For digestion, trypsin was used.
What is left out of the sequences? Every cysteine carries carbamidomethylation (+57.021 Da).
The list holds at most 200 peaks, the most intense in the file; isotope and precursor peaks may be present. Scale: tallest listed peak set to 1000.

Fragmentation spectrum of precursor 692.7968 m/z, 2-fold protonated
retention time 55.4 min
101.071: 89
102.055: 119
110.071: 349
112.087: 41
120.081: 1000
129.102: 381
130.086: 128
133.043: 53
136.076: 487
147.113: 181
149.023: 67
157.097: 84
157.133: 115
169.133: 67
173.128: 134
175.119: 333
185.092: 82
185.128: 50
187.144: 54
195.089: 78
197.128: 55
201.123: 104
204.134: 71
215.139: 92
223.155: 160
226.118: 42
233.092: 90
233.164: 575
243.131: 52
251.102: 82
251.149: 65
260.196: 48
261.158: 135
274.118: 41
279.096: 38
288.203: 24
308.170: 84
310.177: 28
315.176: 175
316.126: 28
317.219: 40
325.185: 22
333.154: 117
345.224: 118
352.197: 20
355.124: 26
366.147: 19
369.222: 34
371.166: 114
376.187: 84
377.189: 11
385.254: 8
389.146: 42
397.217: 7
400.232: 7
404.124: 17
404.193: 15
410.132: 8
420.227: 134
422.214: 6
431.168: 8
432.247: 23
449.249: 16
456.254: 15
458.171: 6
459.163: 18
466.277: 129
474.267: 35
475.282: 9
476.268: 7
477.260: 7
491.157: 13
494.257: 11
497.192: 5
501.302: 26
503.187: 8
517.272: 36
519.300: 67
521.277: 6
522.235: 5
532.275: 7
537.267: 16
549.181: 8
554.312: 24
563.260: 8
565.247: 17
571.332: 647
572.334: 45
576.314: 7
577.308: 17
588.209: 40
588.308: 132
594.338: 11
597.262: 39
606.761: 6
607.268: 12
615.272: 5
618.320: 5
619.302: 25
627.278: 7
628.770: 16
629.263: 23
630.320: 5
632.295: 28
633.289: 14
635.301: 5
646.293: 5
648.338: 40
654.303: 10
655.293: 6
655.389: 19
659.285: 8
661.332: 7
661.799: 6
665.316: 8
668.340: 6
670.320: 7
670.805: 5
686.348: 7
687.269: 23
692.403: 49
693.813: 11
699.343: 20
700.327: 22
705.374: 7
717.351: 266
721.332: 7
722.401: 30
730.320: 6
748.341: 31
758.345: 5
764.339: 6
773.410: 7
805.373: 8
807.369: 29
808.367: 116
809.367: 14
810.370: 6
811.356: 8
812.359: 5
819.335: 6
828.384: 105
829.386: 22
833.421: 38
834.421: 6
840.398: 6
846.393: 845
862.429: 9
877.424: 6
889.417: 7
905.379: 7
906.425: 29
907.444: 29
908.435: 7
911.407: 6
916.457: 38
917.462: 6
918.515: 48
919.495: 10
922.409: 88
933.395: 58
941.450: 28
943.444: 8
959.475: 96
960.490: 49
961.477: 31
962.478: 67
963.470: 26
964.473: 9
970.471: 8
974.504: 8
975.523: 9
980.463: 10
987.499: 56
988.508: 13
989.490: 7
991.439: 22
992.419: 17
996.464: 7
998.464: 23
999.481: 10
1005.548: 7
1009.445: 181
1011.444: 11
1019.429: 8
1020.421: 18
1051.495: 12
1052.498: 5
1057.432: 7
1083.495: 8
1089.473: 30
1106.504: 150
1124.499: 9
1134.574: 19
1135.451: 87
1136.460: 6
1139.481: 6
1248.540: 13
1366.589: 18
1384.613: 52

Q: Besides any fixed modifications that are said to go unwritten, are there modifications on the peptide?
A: None.

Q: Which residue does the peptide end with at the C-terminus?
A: Lysine, written K.

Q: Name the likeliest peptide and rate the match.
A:
1. YDPSNCEVCIK	confident

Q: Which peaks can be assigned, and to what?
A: imm(Y) at 136.076; y1-H2O at 129.102; y1 at 147.113; y8 at 1009.445; y9 at 1106.504; y3 at 420.227; y1-NH3 at 130.086; imm(E) at 102.055; y6 at 808.367; y7 at 922.409; a2 at 251.102; y4 at 519.300; imm(C(cam)) at 133.043; y2 at 260.196; y5 at 648.338; b2 at 279.096; y9-NH3 at 1089.473; y8-H2O at 991.439; y8-NH3 at 992.419; y6 isotope at 809.367; y7-NH3 at 905.379; y6 2nd isotope at 810.370; y5-H2O at 630.320

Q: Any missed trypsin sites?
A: There are none.